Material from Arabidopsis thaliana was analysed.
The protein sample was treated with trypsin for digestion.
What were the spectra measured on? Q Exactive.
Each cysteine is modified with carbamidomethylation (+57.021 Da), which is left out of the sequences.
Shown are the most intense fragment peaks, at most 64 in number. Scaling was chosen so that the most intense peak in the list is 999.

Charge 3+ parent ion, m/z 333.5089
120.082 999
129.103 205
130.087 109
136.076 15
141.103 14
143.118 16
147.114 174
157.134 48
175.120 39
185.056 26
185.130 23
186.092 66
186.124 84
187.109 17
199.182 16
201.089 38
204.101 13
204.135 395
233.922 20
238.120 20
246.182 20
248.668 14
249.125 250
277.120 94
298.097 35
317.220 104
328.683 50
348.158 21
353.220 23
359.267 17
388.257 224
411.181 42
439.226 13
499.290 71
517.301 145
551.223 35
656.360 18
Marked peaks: 147.114 -> y1 +K, 246.182 -> y2 +V, 359.267 -> y3 +I, 248.668 -> y4++ +H, 656.360 -> y5 +C, 328.683 -> y5++, 129.103 -> y1-H2O, 130.087 -> y1-NH3
First choice: DNICHIVK
Assignment confidence: 0.90
Elemental formula: C42H71N13O13S | Calculated mass: 997.5015 Da | Matched intensity: 17% | Cleavages seen: 5 of 7 | Neutral mass: 997.505 Da